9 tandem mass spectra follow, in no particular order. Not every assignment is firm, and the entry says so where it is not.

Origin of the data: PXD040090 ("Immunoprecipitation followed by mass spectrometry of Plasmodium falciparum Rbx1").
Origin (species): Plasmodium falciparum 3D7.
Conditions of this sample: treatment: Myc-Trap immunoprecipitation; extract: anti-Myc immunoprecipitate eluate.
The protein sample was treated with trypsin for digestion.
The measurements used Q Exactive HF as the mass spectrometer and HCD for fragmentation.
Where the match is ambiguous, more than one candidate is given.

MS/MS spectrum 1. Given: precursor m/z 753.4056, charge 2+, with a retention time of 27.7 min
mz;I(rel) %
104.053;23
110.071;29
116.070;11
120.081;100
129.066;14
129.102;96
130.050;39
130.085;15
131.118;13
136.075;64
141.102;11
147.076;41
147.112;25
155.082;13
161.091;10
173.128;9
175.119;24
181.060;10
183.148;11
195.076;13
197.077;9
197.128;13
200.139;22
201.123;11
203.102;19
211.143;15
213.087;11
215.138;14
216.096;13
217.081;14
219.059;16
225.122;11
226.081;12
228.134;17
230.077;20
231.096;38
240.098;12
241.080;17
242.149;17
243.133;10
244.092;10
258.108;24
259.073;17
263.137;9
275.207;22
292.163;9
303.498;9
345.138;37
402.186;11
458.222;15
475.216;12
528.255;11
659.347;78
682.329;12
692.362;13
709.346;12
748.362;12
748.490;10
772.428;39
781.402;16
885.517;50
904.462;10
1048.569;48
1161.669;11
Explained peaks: y1 = 147.112 | y2 = 275.207 | y7 = 885.517 | y8 = 1048.569 | y9 = 1161.669 | b2 = 244.092 | b3 = 345.138 | b4 = 458.222 | y1-H2O = 129.102 | y1-NH3 = 130.085 | b2-H2O = 226.081 | a2 = 216.096 | imm(Y) = 136.075
First choice: ENTLYEDRPLKK
Conf.: high
Competing matches: -
Molecular formula: C66H108N18O22
Matched intensity: 30%
Bonds covered: 6 of 11
Protein's organism: Plasmodium falciparum
Specificity: one end was not made by the enzyme

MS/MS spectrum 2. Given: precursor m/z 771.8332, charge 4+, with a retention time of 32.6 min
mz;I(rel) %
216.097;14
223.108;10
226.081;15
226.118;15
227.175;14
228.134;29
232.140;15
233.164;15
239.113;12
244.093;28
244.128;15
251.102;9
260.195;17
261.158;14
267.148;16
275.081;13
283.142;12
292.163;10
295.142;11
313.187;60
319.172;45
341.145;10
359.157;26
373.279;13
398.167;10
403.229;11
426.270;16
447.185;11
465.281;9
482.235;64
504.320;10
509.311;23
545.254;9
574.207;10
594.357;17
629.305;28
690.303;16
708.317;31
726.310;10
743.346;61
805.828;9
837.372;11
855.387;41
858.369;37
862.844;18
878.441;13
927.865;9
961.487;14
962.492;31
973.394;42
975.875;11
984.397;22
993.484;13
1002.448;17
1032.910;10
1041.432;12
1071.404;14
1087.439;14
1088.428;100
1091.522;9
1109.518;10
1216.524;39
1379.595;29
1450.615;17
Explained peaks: y2 = 232.140 | y3 = 319.172 | y4 = 482.235 | y5 = 629.305 | y6 = 743.346 | y7 = 858.369 | y8 = 973.394 | y9 = 1088.428 | y10 = 1216.524 | y11 = 1379.595 | y11^2 = 690.303 | y12 = 1450.615 | y13^2 = 805.828 | y14^2 = 862.844 | y16^2 = 984.397 | b2 = 244.128 | b3 = 359.157 | b5 = 545.254 | b6 = 708.317 | b7 = 855.387 | b8 = 1002.448 | y6-NH3 = 726.310 | y9-NH3 = 1071.404 | y16-NH3^2 = 975.875 | b2-H2O = 226.118 | b3-H2O = 341.145 | b7-H2O = 837.372 | internal-NE-CO = 216.097 | internal-SY-CO = 223.108 | internal-NE-H2O = 226.081 | internal-LN = 228.134 | internal-FL-CO = 233.164 | internal-NE = 244.093 | internal-SY = 251.102 | internal-FL = 261.158 | internal-FF-CO = 267.148 | internal-NC[+57.0215] = 275.081 | internal-YK = 292.163 | internal-FF = 295.142 | internal-SYF = 398.167
First choice: DKDVSYFFLNENC[+57.0215]AYKN[+0.9840]DDNFYSGR selected as M+2
Conf.: fairly high
Competing matches: -
Molecular formula: C136H188N34O47S
Matched intensity: 72%
Bonds covered: 20 of 24
Protein's organism: Plasmodium falciparum

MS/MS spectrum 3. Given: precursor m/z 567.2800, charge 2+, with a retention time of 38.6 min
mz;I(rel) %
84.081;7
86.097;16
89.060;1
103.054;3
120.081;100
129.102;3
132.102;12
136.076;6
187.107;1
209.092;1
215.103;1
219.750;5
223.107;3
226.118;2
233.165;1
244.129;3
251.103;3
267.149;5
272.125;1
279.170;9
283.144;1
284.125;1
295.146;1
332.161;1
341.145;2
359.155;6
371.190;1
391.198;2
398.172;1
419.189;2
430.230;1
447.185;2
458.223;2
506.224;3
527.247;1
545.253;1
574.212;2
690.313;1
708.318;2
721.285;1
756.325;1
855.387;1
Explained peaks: y1 = 132.102 | y2 = 279.170 | b2 = 244.129 | b3 = 359.155 | b4 = 458.223 | b5 = 545.253 | b6 = 708.318 | b7 = 855.387 | b2-H2O = 226.118 | b3-H2O = 341.145 | b5-H2O = 527.247 | b6-H2O = 690.313 | b7-H2O^2 = 419.189 | a4 = 430.230 | internal-VS = 187.107 | internal-DV = 215.103 | internal-SY-CO = 223.107 | internal-SY = 251.103 | internal-FF-CO = 267.149 | internal-FF = 295.146 | internal-SYF = 398.172 | imm(K-NH3) = 84.081 | imm(L/I) = 86.097 | imm(F) = 120.081 | imm(Y) = 136.076
First choice: DKDVSYFFL
Conf.: high
Competing matches: -
Molecular formula: C55H76N10O16
Matched intensity: 86%
Bonds covered: 7 of 8
Protein's organism: Plasmodium falciparum
Specificity: one end was not made by the enzyme

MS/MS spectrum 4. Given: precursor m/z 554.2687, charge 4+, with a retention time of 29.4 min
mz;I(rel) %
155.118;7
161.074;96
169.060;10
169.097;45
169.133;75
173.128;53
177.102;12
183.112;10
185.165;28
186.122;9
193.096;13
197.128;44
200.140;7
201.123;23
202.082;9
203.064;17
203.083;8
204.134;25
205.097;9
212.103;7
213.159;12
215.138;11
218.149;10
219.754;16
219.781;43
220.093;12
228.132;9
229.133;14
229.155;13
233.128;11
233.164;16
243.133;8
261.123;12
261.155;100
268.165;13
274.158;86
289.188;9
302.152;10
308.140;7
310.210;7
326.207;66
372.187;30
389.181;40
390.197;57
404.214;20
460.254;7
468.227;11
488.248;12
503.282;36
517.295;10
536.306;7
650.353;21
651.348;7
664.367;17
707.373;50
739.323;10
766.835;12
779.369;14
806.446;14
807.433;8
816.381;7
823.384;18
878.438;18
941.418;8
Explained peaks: nothing assigned
First choice: unassigned

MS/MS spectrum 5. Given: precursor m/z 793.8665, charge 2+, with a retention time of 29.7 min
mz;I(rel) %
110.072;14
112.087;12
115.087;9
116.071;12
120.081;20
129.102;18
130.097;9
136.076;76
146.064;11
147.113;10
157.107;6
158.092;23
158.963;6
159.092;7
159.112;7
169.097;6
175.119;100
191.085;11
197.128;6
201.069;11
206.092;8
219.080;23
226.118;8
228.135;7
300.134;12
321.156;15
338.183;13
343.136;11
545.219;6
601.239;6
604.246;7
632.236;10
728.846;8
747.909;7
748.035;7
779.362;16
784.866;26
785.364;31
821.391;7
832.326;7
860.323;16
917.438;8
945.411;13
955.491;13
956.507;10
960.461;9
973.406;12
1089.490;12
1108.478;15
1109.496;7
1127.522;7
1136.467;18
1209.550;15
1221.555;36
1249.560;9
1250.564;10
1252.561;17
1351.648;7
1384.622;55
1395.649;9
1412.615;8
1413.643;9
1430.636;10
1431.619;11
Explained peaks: y1 = 175.119 | y2 = 338.183 | y7 = 955.491 | b2 = 219.080 | b5 = 632.236 | b7 = 860.323 | b8 = 973.406 | b9 = 1136.467 | b10 = 1249.560 | b11 = 1412.615 | y1-H2O = 157.107 | y1-NH3 = 158.092 | y2-NH3 = 321.156 | y8-NH3 = 1089.490 | y9-NH3 = 1252.561 | b2-H2O = 201.069 | b3-H2O = 300.134 | a2 = 191.085 | a7 = 832.326 | a8 = 945.411 | a9 = 1108.478 | a10 = 1221.555 | a11 = 1384.622 | prec-H2O^2 = 784.866 | internal-NI = 228.135 | imm(R-NH3) = 112.087 | imm(Y) = 136.076 | prec-H2O^2+i = 785.364 | b10+i = 1250.564
First choice: MSVYENNIYIYR and a sodium ion in place of a proton (+21.982 Da), position not fixed by the fragments
Conf.: fairly high
Competing matches: -
Protein's organism: Plasmodium falciparum

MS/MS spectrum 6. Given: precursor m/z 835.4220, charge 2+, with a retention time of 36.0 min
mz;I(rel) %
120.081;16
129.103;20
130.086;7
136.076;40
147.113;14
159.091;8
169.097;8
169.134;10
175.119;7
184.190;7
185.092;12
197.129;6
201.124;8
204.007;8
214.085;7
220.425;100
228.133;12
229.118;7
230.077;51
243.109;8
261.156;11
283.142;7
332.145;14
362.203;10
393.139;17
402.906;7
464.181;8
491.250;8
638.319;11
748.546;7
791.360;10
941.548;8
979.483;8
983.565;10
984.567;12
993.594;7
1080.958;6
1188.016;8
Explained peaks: y1 = 147.113 | y2 = 261.156 | y3 = 362.203 | y4 = 491.250 | y5 = 638.319 | y8 = 979.483 | b2 = 230.077 | b3 = 393.139 | b4 = 464.181 | y1-H2O = 129.103 | y1-NH3 = 130.086 | imm(F) = 120.081 | imm(Y) = 136.076
First choice: DNYALLNQVFETNK selected as M+1
Conf.: high
Competing matches: -
Molecular formula: C74H113N19O25
Matched intensity: 42%
Bonds covered: 9 of 13
Protein's organism: Plasmodium falciparum

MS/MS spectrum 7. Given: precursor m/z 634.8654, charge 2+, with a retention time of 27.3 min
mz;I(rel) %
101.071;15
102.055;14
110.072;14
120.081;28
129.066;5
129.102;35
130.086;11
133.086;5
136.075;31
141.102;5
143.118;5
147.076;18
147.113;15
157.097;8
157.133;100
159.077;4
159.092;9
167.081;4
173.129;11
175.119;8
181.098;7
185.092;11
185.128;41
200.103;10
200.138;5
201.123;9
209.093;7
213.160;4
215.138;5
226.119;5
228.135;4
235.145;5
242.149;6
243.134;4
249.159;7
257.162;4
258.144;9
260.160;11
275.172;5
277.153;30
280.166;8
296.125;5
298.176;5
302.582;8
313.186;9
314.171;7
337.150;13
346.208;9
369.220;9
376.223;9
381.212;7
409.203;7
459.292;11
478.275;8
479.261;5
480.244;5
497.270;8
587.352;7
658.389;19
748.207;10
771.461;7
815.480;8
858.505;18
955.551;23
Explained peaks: y1 = 147.113 | y2 = 275.172 | y3 = 346.208 | y4 = 459.292 | y5 = 587.352 | y6 = 658.389 | y7 = 771.461 | y8 = 858.505 | y9 = 955.551 | y9^2 = 478.275 | b2 = 185.128 | b3 = 314.171 | y1-H2O = 129.102 | y1-NH3 = 130.086 | y2-H2O = 257.162 | y2-NH3 = 258.144 | b5-H2O = 480.244 | a2 = 157.133 | internal-PSL-H2O = 280.166 | internal-PSL = 298.176 | internal-LAQ = 313.186 | internal-PSLAQ = 497.270 | imm(Q) = 101.071 | imm(E) = 102.055
First choice: AIEPSLAQLAQK
Conf.: high
Competing matches: -
Molecular formula: C56H97N15O18
Matched intensity: 52%
Bonds covered: 10 of 11
Protein's organism: Plasmodium falciparum
Specificity: one end was not made by the enzyme

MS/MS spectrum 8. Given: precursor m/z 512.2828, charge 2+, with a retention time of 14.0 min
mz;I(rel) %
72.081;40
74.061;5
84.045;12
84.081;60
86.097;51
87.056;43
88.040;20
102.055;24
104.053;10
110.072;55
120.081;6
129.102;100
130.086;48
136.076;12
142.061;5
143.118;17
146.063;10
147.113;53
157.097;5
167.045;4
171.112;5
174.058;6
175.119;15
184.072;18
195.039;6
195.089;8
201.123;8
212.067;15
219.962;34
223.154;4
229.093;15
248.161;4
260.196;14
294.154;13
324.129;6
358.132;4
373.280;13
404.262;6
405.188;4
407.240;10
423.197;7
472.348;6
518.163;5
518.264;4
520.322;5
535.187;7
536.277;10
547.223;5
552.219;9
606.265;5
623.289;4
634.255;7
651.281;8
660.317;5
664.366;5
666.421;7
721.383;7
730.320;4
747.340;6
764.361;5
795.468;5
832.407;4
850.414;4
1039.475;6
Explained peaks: y1 = 147.113 | y2 = 260.196 | y3 = 373.280 | y4 = 472.348 | y6 = 666.421 | y7 = 795.468 | b2 = 229.093 | b3 = 358.132 | b5 = 552.219 | b6 = 651.281 | b7 = 764.361 | y1-H2O = 129.102 | y1-NH3 = 130.086 | b2-NH3 = 212.067 | b5-NH3 = 535.187 | b6-NH3 = 634.255 | b7-NH3 = 747.340 | a1 = 87.056 | a6 = 623.289 | internal-GH = 195.089 | internal-GHV = 294.154 | internal-EGH = 324.129 | internal-GHVL = 407.240 | internal-EGHV = 423.197 | imm(V) = 72.081 | imm(E-H2O) = 84.045 | imm(K-NH3) = 84.081 | imm(L/I) = 86.097 | imm(E) = 102.055 | imm(H) = 110.072
First choice: NNEGHVLIK
Conf.: high
Competing matches: -
Molecular formula: C44H74N14O14
Matched intensity: 71%
Bonds covered: 6 of 8
Protein's organism: Plasmodium falciparum
Specificity: one end was not made by the enzyme

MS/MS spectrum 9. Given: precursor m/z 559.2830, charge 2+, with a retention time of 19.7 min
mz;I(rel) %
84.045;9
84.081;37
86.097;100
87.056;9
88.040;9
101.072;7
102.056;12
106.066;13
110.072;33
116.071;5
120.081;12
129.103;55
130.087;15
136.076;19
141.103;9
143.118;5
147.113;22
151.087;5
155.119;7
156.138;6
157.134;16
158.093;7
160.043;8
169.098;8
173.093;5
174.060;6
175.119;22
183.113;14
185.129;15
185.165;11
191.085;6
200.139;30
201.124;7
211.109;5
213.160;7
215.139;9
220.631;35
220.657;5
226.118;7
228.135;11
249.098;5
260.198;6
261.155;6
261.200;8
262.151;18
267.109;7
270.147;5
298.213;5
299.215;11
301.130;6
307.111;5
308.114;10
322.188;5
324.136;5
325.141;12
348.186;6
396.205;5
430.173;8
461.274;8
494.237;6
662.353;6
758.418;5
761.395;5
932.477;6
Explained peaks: nothing assigned
First choice: not identified